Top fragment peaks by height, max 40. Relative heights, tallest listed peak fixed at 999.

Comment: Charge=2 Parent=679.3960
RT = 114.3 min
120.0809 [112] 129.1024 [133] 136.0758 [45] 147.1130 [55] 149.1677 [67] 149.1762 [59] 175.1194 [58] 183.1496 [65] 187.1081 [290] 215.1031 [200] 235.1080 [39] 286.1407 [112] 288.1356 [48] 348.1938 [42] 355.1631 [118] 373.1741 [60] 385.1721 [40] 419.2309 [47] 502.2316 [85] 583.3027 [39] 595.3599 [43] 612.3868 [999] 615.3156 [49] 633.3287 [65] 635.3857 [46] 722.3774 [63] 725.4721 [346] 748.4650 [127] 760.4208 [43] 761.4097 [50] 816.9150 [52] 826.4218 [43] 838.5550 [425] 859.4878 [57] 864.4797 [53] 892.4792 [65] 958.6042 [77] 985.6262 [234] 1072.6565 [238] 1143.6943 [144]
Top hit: DVASFLIPQVIR
Confidence in the match: firm
Lower-ranked matches: none in contention
PTMs: none; Monoisotopic mass: 1356.7765 Da; Mass error: +0.7 ppm; Neutral mass: 1356.777 Da; Residues the ladder does not order: D1-V2, P8-I11
Annotation: y5 = 612.3868, y7 = 838.5550, y6 = 725.4721, a2 = 187.1081, y9 = 1072.6565, y8 = 985.6262, b2 = 215.1031, y10 = 1143.6943, b4-H2O = 355.1631, b3 = 286.1407, F immonium = 120.0809, b5-H2O = 502.2316, b6 = 633.3287, b4 = 373.1741, y1 = 175.1194, b6-H2O = 615.3156, internal ASFL = 419.2309, y5-NH3 = 595.3599, internal SFL = 348.1938, internal SF = 235.1080

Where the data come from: The sample was obtained from Sus scrofa. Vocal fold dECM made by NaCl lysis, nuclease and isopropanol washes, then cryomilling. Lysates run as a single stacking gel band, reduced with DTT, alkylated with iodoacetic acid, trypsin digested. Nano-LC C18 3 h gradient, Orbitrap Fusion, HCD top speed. Conditions of this sample: material: vocal fold; treatment: decellularized. Digestion of the proteins employed trypsin. For these measurements the instrument was Orbitrap Fusion.